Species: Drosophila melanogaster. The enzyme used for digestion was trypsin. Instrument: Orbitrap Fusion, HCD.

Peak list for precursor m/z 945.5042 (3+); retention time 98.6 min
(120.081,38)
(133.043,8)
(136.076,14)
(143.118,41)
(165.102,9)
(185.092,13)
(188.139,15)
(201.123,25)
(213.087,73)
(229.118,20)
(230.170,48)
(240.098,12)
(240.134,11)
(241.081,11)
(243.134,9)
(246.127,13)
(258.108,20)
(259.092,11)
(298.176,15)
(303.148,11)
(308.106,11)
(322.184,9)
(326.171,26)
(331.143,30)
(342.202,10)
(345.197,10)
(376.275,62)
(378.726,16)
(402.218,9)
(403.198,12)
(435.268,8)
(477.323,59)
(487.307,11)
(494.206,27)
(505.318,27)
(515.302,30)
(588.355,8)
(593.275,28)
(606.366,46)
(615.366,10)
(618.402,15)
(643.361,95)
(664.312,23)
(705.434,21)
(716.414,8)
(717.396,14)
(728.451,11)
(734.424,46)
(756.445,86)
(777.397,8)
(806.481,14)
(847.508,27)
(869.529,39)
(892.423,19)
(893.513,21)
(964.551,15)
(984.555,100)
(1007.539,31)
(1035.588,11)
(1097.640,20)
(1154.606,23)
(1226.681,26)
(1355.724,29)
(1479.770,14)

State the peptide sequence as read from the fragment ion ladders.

The neutral mass calculated from the precursor m/z 945.5042 and charge 3+ is 2833.491 Da.

y series, C-terminal residue first, counted from water plus a proton (19.018):
y1 376.275: +357.257 = K(+229.16)
y2 477.323: +101.048 = T
y3 606.366: +129.043 = E
y4 734.424: +128.058 = Q
y5 847.508: +113.084 = L/I
y6 1007.539: +160.031 = C(+57.02)
y7 1154.606: +147.067 = F
y? 1479.770: +325.164 = a gap, left open
From the last y ion up to MH+: 1354.73 = a gap, left open

We read the b series from the N-terminus, starting from a proton (1.007):
b1 345.197: +344.190 = D with the terminal +229.16
b2 402.218: +57.021 = G
b3 515.302: +113.084 = L/I
b4 643.361: +128.059 = Q
b5 756.445: +113.084 = L/I
b6 869.529: +113.084 = L/I
b7 984.555: +115.026 = D
b8 1097.640: +113.085 = L/I
b9 1226.681: +129.041 = E
b10 1355.724: +129.043 = E

Partial sequence: (+229.16)-DGLQLLDLEE[gap 325.164]FC(+57.02)LQETK(+229.16). I and L are not distinguished.

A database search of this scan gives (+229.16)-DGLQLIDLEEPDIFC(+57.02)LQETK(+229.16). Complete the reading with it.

325.164 Da is PDI, whose residues add up to 325.164.
Its calculated mass is 2833.483 Da, and the precursor gives 2833.491.

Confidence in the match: firm, 99%
Peak assignments: 120.081 is imm(F); 133.043 is imm(C(cam)); 185.092 is int(PD-CO); 201.123 is int(ID-CO); 213.087 is int(PD); 229.118 is int(ID); 230.170 is cleaved tag; 240.098 is int(QE-H2O); 241.081 is int(EE-H2O); 243.134 is int(LE); 258.108 is int(QE); 259.092 is int(EE); 308.106 is int(FC(+57.02)); 326.171 is int(PDI); 342.202 is int(LID); 345.197 is b1; 376.275 is y1; 402.218 is b2; 477.323 is y2; 487.307 is a3; 515.302 is b3; 588.355 is y3-H2O; 606.366 is y3; 615.366 is a4; 643.361 is b4; 716.414 is y4-H2O; 717.396 is y4-NH3; 728.451 is a5; 734.424 is y4; 756.445 is b5; 847.508 is y5; 869.529 is b6; 984.555 is b7; 1007.539 is y6; 1097.640 is b8; 1154.606 is y7; 1226.681 is b9; 1355.724 is b10; 1479.770 is y10